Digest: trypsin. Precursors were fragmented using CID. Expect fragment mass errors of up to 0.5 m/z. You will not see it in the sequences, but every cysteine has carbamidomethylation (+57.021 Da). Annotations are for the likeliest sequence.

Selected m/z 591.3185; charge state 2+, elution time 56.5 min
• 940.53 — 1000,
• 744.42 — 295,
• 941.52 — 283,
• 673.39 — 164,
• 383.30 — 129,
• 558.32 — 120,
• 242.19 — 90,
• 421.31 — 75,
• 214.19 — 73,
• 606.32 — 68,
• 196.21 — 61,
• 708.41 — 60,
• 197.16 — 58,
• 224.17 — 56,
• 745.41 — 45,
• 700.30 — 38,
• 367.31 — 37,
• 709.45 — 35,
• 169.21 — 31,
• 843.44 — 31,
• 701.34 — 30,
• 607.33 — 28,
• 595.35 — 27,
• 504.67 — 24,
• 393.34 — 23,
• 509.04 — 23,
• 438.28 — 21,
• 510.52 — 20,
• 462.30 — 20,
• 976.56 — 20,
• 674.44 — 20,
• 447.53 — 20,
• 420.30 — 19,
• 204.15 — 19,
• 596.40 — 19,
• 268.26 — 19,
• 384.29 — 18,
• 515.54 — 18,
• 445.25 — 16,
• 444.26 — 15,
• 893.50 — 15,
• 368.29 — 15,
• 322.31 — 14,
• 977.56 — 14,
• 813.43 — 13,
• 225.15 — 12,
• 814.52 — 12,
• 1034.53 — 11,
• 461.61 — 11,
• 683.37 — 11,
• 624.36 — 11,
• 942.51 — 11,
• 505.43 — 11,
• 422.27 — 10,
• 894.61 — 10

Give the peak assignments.
558.32 is y5, 673.39 is y6 +D, 744.42 is y7 +A, 843.44 is y8 +V, 940.53 is y9 +P, 242.19 is b2 +QI, 438.28 is b4 +PV, 624.36 is b6 +AD, 224.17 is b2-18, 421.31 is b4-17, 606.32 is b6-18, 214.19 is a2, 422.27 is b4-17+i, 674.44 is y6+i, 745.41 is y7+i, 941.52 is y9+i

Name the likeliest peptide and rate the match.
1. QIPVADPNATR | 99%

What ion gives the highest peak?
The peak at m/z 940.53 belongs to y9, i.e. the last 9 residues (PVADPNATR), charge 1+.